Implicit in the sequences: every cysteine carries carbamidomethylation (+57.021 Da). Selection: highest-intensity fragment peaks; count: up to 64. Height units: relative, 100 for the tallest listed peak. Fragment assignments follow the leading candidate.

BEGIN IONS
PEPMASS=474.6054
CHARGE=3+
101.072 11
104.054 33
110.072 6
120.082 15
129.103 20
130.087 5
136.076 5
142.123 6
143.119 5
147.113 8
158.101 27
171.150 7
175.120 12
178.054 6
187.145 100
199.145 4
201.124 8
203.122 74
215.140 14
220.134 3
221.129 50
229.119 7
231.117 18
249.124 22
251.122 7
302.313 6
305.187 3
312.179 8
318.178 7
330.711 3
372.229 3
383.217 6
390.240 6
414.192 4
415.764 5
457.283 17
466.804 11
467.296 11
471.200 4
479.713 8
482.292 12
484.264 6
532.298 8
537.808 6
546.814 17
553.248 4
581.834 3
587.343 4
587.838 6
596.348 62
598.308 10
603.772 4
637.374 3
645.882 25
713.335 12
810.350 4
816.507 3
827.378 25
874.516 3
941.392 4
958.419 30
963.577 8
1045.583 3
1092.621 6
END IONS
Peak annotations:
147.113	y1
318.178	y3
816.507	y7
963.577	y8
482.292	y8 2+
1092.621	y9
546.814	y9 2+
596.348	y10 2+
645.882	y11 2+
231.117	b2
129.103	y1-H2O
130.087	y1-NH3
537.808	y9-H2O 2+
587.343	y10-H2O 2+
587.838	y10-NH3 2+
637.374	y11-NH3 2+
312.179	b3-H2O
203.122	a2
104.054	M immonium
120.082	F immonium
Possible identities: {"MVVEFKRTLGNK": "confident, 99%"}
Modifications: none
Formula: C63H108N18O17S
Calculated monoisotopic mass: 1420.7861 Da
Error: +5.8 ppm
Matched intensity: 40%
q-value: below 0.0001
Taxon: Bos taurus
Neutral mass: 1420.794 Da
Order taken from the database: K6-L9, G10-N11

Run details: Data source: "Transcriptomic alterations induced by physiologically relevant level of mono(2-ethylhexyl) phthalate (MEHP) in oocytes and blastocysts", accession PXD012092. Species: Bos taurus. The peptides come from proteins digested with trypsin. Data were collected on Q Exactive.